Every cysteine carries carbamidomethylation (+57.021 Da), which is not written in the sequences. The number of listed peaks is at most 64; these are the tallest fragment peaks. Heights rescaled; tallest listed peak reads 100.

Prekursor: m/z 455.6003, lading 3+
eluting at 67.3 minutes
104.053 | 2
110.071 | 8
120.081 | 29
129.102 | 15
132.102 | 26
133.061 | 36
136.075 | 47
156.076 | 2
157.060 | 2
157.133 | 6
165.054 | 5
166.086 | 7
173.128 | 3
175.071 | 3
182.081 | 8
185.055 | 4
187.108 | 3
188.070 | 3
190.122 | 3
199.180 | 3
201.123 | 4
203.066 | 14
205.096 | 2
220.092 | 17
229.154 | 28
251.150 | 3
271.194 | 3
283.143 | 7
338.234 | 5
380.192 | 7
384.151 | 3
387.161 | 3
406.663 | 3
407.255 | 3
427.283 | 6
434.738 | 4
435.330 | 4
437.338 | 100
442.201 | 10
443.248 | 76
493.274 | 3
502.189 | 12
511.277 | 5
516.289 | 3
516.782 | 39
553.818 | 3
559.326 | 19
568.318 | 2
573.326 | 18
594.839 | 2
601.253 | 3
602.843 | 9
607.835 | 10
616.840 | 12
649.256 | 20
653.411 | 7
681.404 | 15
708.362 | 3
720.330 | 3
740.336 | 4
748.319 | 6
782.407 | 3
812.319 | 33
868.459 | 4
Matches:
1. LEHLSGAGKAIGVL	probable, 90%
Modified residues: none
Calculated monoisotopic mass: 1363.7823 Da
Matched intensity: 6%
Bond coverage: 4 of 13
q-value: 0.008
Source protein: ATP-dependent 6-phosphofructokinase, platelet type (PFKP, Q01813)
Location: 17-30
Species: Homo sapiens
Stretches of unproven order: L1-H3, S5-A7, G8-V13
Explained peaks: 132.102 = y1, 110.071 = Imm-H, 380.192 = b3, 708.362 = b7, 493.274 = b4

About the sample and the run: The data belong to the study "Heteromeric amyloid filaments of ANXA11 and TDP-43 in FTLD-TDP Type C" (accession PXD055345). Derived from Homo sapiens. Conditions of this sample: material: prefrontal cortex, sarkosyl-insoluble filament extract; clinical group: FTLD-TDP type C; extract: sarkosyl-insoluble, chymotrypsin digest; fraction: 2. Enzyme used for proteolysis: chymotrypsin. Peptides were fragmented with HCD and the spectra were recorded on Q Exactive Plus.